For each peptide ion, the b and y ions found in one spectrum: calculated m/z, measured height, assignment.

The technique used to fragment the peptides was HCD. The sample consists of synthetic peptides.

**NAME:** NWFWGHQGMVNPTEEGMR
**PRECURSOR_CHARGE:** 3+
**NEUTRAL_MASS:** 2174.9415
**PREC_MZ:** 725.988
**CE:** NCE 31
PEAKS
175.119:157 y1
301.130:386 b2
306.159:58 y2
363.181:247 y3
410.187:347 y7 2+
448.198:243 b3
467.208:26 y8 2+
492.223:236 y4
507.222:53 b8 2+
621.266:255 y5
622.277:70 b10 2+
634.277:20 b4
679.298:22 b11 2+
691.299:13 b5
722.314:306 y6
743.332:110 y13 2+
771.843:84 y14 2+
819.367:1000 y7
828.358:49 b6
864.883:67 y15 2+
933.409:405 y8
938.417:135 y16 2+
956.416:36 b7
1013.438:122 b8
1031.457:12 y17 2+
1032.478:139 y9
1144.478:106 b9
1163.518:36 y10
1220.540:205 y11
1243.547:54 b10
1348.598:96 y12
1357.589:36 b11
1542.679:20 y14

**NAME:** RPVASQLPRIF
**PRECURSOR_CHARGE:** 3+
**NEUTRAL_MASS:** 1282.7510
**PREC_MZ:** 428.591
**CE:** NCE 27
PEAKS
166.086:208 y1
254.161:60 b2
256.153:16 b5 2+
266.666:92 y4 2+
279.170:5 y2
320.182:21 b6 2+
323.208:6 y5 2+
353.230:61 b3
376.724:17 b7 2+
424.267:137 b4
435.271:17 y3
503.301:30 b9 2+
511.299:96 b5
532.324:1000 y4
559.843:9 b10 2+
639.357:583 b6
645.408:170 y5
752.441:34 b7
773.467:19 y6
860.499:8 y7

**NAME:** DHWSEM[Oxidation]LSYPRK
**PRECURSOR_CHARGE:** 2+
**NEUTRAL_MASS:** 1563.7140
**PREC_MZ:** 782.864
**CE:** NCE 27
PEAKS
253.093:1000 b2
400.267:255 y3
439.172:422 b3
526.204:48 b4
563.330:114 y4
650.362:142 y5
655.247:64 b5
656.821:157 y10 2+
709.812:62 b11 2+
725.351:505 y11 2+
763.446:62 y6
802.282:63 b6
910.482:90 y7
915.367:71 b7
1002.399:54 b8
1039.524:98 y8
1126.556:422 y9
1165.462:51 b9
1312.635:463 y10

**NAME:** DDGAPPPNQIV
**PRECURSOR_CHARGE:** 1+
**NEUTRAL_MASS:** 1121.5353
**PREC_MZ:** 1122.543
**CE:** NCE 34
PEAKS
118.086:4 y1
231.061:8 b2
231.170:3 y2
288.083:36 b3
359.120:23 b4
359.229:11 y3
456.173:26 b5
473.272:5 y4
553.225:30 b6
570.325:93 y5
667.377:755 y6
764.430:1000 y7
835.467:7 y8
892.380:10 b9
1005.464:5 b10

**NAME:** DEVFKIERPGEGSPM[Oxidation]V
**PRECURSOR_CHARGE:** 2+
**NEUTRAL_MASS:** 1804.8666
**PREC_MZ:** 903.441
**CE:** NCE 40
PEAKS
118.086:5 y1
245.077:1000 b2
265.122:110 y2
344.145:280 b3
362.174:221 y3
449.206:10 y4
491.214:25 b4
619.309:5 b5
679.341:6 b12 2+
732.393:41 b6
789.345:11 y8
861.435:14 b7
945.446:13 y9
1017.536:23 b8
1074.488:26 y10
1171.611:6 b10
1187.573:16 y11
1300.653:18 b11
1315.667:6 y12
1357.675:7 b12

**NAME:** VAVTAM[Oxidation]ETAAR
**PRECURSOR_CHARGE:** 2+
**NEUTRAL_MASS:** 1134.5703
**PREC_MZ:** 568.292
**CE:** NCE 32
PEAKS
171.113:848 b2
175.119:64 y1
246.156:46 y2
270.181:170 b3
317.193:73 y3
347.663:103 y6 2+
371.229:84 b4
383.182:127 y7 2+
418.241:158 y4
433.705:213 y8 2+
442.266:16 b5
483.240:154 y9 2+
518.758:15 y10 2+
547.283:256 y5
694.319:441 y6
765.356:591 y7
866.404:1000 y8
965.472:315 y9
1036.509:107 y10